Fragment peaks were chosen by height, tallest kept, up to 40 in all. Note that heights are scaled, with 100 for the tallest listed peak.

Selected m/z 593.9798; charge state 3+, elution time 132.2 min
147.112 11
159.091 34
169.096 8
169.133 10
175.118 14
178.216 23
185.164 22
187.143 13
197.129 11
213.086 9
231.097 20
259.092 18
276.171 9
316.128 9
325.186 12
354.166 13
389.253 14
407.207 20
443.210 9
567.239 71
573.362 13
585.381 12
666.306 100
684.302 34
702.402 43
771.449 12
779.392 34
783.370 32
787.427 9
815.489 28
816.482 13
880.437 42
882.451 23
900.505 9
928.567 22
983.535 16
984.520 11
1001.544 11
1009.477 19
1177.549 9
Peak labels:
- immonium W, 159.091
- internal PV-28, 169.133
- y1, 175.118
- internal PV, 197.129
- internal ET-18, 213.086
- internal ET, 231.097
- b2, 276.171
- internal WE, 316.128
- b3, 389.253
- y3, 407.207
- y4, 567.239
- b5, 585.381
- y5, 666.306
- b6, 771.449
- y6, 779.392
- y7, 880.437
- b7, 900.505
- b8-18, 983.535
- b8-17, 984.520
- b8, 1001.544
- y8, 1009.477
- y9-18, 1177.549
Candidates:
* FKLPVWETIVC[Carbamidomethyl]TMR: 99%
Mods: carbamidomethylation on C11
Formula: C82H130N20O20S2
Calculated mass: 1778.9212 Da
Precursor mass error: -2.0 ppm
Bonds covered: 10 of 13
Observed mass: 1778.918 Da
Stretches of unproven order: F1-K2, P4-V5, T12-M13

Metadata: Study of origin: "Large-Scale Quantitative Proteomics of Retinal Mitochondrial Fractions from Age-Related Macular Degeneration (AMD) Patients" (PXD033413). The material is from Homo sapiens. Peptides were generated by digestion with trypsin. Run on Orbitrap Fusion Lumos.